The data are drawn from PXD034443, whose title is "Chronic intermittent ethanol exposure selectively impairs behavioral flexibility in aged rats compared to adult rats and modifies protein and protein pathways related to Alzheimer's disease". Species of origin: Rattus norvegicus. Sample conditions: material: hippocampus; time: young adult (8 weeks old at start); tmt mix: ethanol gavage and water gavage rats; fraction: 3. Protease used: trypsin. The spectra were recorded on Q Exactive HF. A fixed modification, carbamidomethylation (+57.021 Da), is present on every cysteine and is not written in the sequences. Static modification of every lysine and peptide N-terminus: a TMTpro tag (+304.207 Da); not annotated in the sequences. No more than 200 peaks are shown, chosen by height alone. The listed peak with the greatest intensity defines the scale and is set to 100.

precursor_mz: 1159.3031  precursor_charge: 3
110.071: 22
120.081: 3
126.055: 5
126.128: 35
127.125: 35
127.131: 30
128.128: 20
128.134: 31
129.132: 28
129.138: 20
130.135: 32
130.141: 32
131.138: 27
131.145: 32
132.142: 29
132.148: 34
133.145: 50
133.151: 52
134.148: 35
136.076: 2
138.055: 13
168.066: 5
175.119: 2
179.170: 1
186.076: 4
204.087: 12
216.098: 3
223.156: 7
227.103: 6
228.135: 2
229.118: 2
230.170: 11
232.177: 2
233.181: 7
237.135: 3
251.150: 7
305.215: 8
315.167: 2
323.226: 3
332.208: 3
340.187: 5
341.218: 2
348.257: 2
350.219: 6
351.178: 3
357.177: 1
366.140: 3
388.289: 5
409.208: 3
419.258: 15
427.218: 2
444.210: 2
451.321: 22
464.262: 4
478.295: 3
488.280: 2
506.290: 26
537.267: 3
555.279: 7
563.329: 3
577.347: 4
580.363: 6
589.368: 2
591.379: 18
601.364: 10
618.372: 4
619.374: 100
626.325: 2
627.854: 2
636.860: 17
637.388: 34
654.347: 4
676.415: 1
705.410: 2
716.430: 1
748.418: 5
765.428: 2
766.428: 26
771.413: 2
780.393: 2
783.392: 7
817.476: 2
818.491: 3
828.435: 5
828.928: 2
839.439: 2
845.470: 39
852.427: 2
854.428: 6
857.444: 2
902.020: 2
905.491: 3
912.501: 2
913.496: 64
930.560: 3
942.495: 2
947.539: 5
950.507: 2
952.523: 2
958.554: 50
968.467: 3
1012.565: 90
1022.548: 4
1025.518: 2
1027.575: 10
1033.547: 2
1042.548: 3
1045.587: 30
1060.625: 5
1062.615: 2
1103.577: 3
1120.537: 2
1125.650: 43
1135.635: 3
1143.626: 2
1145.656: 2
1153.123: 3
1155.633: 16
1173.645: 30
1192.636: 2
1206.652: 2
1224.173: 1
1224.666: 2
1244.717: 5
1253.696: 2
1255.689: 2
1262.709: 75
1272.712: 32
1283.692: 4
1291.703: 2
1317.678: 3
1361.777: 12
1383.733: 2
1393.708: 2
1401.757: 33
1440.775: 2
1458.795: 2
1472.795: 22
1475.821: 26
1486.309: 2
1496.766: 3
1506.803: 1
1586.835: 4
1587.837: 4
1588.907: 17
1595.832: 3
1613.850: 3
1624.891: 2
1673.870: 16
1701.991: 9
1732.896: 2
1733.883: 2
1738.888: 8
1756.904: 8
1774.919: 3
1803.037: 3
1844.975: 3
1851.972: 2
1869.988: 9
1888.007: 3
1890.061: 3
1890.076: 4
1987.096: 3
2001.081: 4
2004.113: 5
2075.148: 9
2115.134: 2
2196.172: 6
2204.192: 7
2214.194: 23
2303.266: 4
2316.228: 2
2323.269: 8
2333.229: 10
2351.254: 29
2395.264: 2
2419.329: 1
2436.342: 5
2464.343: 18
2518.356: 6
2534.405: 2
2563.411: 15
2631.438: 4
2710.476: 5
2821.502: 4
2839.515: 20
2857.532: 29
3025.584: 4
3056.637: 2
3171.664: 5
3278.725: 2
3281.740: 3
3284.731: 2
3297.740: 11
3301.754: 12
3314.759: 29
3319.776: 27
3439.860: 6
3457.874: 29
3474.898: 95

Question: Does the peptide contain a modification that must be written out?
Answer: No, none to report.

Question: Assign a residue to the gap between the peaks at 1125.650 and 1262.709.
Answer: A difference of 137.059 is observed; it matches histidine (H), residue mass 137.059.

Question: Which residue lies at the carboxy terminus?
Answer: Lysine (K).

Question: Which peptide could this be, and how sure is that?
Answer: NSLPELSQVEANSTLLNVHIVFEGEK
Probability: 99%

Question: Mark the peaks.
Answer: H immonium at 110.07, F immonium at 120.08, reporter ion at 126.13, reporter ion at 127.13, reporter ion at 127.13, reporter ion at 128.13, reporter ion at 128.13, reporter ion at 129.13, reporter ion at 129.14, reporter ion at 130.14, reporter ion at 130.14, reporter ion at 131.14, reporter ion at 131.15, reporter ion at 132.14, reporter ion at 132.15, reporter ion at 133.15, reporter ion at 133.15, reporter ion at 134.15, int SQ at 216.10, int HI-CO at 223.16, int PE at 227.10, int QV at 228.14, int VE at 229.12, int VH at 237.14, int HI at 251.15, cleaved tag at 305.22, int SQV at 315.17, int LPE at 340.19, int LLN at 341.22, int VHI at 350.22, int NVH at 351.18, int QVE at 357.18, b1 at 419.26, int SLPE at 427.22, int SQVE at 444.21, y1 at 451.32, int LNVH at 464.26, a2 at 478.30, b2-H2O at 488.28, b2 at 506.29, int PELSQ at 555.28, y7^2 at 563.33, y2 at 580.36, a3 at 591.38, b3-H2O at 601.36, b3 at 619.37, y3 at 637.39, int PELSQV at 654.35, b4 at 716.43, y4-H2O at 748.42, y4 at 766.43, a5 at 817.48, b5 at 845.47, y13^2 at 902.02, y5 at 913.50, a6 at 930.56, b6 at 958.55, y6 at 1012.57, b7-H2O at 1027.58, b7 at 1045.59, y7 at 1125.65, y18-NH3^2 at 1143.63, a8 at 1145.66, b8-H2O at 1155.63, b8 at 1173.65, a9 at 1244.72, b9-NH3 at 1255.69, y8 at 1262.71, b9 at 1272.71, y9 at 1361.78, b10 at 1401.76, y10-NH3 at 1458.80, b11 at 1472.80, y10 at 1475.82, b12 at 1586.84, b12 13C at 1587.84, y11 at 1588.91, b13 at 1673.87, y12 at 1701.99, b14-H2O at 1756.90, b14 at 1774.92, y13 at 1803.04, b15-H2O at 1869.99, b15 at 1888.01, y14 at 1890.06, y15-NH3 at 1987.10, b16 at 2001.08, y15 at 2004.11, y16 at 2075.15, b17 at 2115.13, b18-H2O at 2196.17, y17 at 2204.19, b18 at 2214.19, y18 at 2303.27, a19 at 2323.27, b19-H2O at 2333.23, b19 at 2351.25, a20 at 2436.34, b20 at 2464.34, y20 at 2518.36, b21 at 2563.41, y21 at 2631.44, b22 at 2710.48, b23-H2O at 2821.50, b23 at 2839.52, y23 at 2857.53, b25 at 3025.58